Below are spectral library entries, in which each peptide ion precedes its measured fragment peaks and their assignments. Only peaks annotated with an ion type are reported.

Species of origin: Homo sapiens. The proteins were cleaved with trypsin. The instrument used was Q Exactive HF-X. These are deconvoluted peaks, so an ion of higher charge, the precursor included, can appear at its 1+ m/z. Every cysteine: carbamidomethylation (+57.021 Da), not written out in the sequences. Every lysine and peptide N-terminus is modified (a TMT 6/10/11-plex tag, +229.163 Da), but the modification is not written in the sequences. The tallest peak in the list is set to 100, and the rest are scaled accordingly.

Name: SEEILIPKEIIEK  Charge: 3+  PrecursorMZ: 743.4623
230.171, 100 tag ion
2228.377, 48 precursor
1314.843, 36 y7
801.458, 28 b5
376.276, 26 y1
688.373, 19 b4
575.289, 17 b3
914.543, 16 b6
1497.896, 9 b9
446.246, 6 b2
618.404, 5 y3
317.203, 5 b1
1427.928, 5 y8
731.489, 4 y4
1368.856, 4 b8
860.533, 4 y5
584.363, 4 internal-PKE
418.251, 4 a2
Estimated confidence: 0.99

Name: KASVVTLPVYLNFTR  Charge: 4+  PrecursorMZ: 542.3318
1044.685, 100 b6
1026.674, 69 b6-18
943.637, 54 b5
844.568, 43 b4
136.076, 36 Imm-Y
1157.770, 33 b7
813.428, 30 y6
816.573, 27 a4
745.499, 23 b3
120.081, 22 Imm-F
537.279, 21 y4
1139.759, 18 b7-18
230.171, 17 tag ion
169.134, 17 internal-PV-28
650.364, 15 y5
175.119, 12 y1
1009.550, 9 y8
915.641, 9 a5
1016.690, 9 a6
197.129, 8 internal-PV
423.236, 7 y3
1129.773, 6 a7
259.141, 5 y2-17
249.160, 5 internal-YL-28
520.253, 4 y4-17
717.504, 4 a3
158.093, 4 y1-17
276.168, 3 y2
912.496, 3 y7
234.124, 3 internal-NF-28
360.193, 3 internal-PVY
228.135, 3 internal-LN
391.198, 3 internal-YLN
262.120, 3 internal-NF
658.467, 3 b2
277.156, 2 internal-YL
1254.823, 2 b8
406.210, 2 y3-17
796.403, 2 y6-17
Estimated confidence: 0.99

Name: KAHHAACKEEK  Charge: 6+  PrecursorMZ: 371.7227
230.171, 100 tag ion
110.072, 70 Imm-H
795.526, 45 b3
932.585, 34 b4
376.277, 24 y1
1003.622, 21 b5
904.591, 14 a4
767.531, 12 a3
658.466, 12 b2
1074.659, 9 b6
630.472, 6 a2
587.429, 5 b1
487.309, 5 y2-18
102.055, 5 Imm-E
505.319, 5 y2
975.628, 4 a5
Estimated confidence: 0.99

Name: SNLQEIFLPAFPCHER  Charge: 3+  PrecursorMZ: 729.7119
801.433, 100 b5
1013.466, 67 y8
120.081, 67 Imm-F
230.171, 50 tag ion
110.072, 50 Imm-H
672.391, 40 b4
698.306, 38 y5
544.331, 34 b3
914.518, 33 b6
169.098, 24 internal-PA
431.247, 21 b2
175.120, 18 y1
845.376, 15 y6
1061.588, 13 b7
102.055, 13 Imm-E
141.103, 11 internal-PA-28
773.439, 10 a5
516.336, 10 a3
681.279, 9 y5-17
996.435, 9 y8-17
101.071, 9 Imm-Q
916.412, 8 y7
267.110, 6 internal-HE
1126.550, 6 y9
886.524, 5 a6
258.109, 5 internal-QE
424.195, 5 y3-17
316.167, 5 internal-PAF
441.222, 4 y3
524.194, 4 internal-PCHE
784.407, 4 b5-17
601.253, 4 y4
1033.595, 4 a7
395.151, 4 internal-PCH
258.093, 3 internal-PC
317.204, 3 b1
133.044, 3 Imm-C(cam)
Estimated confidence: 0.99